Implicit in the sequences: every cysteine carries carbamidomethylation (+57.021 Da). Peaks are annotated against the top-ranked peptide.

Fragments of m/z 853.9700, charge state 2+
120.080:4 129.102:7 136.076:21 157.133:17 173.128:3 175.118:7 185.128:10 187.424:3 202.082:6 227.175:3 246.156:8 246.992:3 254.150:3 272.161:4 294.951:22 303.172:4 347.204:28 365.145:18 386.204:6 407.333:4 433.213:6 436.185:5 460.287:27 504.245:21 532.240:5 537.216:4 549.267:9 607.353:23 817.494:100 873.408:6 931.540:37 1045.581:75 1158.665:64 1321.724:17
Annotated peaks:
- immonium F, 120.080
- immonium Y, 136.076
- a_2, 157.133
- y_1, 175.118
- b_2, 185.128
- int. SN, 202.082
- y_2, 246.156
- b_3-H2O, 254.150
- b_3, 272.161
- y_3, 347.204
- int. SNY, 365.145
- b_4, 386.204
- int. ASNY, 436.185
- y_4, 460.287
- b_5-NH3, 532.240
- b_5, 549.267
- y_5, 607.353
- y_7, 817.494
- b_8-NH3, 873.408
- y_8, 931.540
- y_9, 1045.581
- y_10, 1158.665
- y_11, 1321.724
First choice: LASNYLNNPLFLTAR
Chance of being right: 0.99
Could also be: none
Modifications: none
Molecular formula: C78H123N21O22
Monoisotopic mass: 1705.9152 Da
Precursor mass error: +6.0 ppm
Precursor neutral mass: 1705.925 Da
Order not shown by the fragments: L1-A2, P9-L10

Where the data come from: The specimen is from Homo sapiens. The sample was digested using trypsin. Peptides were fragmented with HCD.